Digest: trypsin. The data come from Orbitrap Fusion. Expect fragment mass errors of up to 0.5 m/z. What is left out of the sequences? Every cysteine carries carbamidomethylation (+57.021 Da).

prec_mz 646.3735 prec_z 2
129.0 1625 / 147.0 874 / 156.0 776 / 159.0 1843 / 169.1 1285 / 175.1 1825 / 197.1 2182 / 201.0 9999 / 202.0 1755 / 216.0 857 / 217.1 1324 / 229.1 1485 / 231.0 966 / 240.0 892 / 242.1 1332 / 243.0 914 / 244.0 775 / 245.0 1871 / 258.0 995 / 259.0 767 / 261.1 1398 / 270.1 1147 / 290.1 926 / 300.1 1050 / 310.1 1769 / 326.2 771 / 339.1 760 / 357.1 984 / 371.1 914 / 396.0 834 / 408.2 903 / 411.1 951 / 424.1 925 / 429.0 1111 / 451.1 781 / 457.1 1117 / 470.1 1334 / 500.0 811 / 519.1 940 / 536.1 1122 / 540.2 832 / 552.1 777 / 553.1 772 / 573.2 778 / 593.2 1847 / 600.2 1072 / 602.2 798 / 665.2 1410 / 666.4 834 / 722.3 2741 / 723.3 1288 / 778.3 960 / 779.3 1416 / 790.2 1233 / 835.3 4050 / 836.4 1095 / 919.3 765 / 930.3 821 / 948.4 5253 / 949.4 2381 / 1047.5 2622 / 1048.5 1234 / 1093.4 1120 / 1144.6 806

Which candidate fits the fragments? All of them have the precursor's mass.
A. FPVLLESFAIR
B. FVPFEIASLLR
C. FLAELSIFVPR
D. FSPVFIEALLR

Candidate A, FPVLLESFAIR.

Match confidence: 0.99
Peak labels:
y1	175.1
y5	593.2
y6	722.3
y7	835.3
y8	948.4
y9	1047.5
y10	1144.6
y10^2	573.2
b2	245.0
b4	457.1
y2-18	270.1
b3-18	326.2
b5-18	552.1
a2	217.1
y6 iso1	723.3
y7 iso1	836.4
y8 iso1	949.4
y9 iso1	1048.5